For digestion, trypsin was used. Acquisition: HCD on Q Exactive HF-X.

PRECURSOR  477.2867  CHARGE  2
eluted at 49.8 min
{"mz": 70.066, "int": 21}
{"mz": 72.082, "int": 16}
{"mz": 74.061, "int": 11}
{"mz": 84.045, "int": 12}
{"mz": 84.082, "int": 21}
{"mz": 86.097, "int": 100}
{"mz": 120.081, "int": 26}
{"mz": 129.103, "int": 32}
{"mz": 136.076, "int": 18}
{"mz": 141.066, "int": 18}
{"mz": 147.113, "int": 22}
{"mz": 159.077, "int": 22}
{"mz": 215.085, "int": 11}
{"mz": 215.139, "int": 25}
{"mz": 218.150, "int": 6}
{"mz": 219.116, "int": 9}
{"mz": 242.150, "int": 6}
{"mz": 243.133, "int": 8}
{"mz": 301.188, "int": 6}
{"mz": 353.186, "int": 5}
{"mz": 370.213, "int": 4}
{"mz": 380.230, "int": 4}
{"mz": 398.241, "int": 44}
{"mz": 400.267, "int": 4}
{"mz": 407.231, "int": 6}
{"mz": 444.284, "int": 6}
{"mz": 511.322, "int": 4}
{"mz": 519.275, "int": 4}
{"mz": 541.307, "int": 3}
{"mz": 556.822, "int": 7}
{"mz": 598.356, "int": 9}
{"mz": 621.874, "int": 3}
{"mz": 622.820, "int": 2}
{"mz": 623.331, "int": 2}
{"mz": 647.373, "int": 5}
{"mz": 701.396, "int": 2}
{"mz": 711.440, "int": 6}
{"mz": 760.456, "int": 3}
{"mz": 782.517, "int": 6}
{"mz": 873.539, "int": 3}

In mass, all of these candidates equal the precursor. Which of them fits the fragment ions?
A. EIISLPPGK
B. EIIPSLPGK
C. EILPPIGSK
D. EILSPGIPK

Candidate A. How many b and y ions does each candidate match? 7 for A, 5 for B, 4 for C and 5 for D.

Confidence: 0.99
Assigned peaks: P immonium = 70.066, E-H2O immonium = 84.045, K-NH3 immonium = 84.082, L/I immonium = 86.097, y1-H2O = 129.103, y1 = 147.113, a2 = 215.139, b2 = 243.133, y3 = 301.188, y4-H2O = 380.230, y4 = 398.241, y5 = 511.322, y6 = 598.356, y7 = 711.440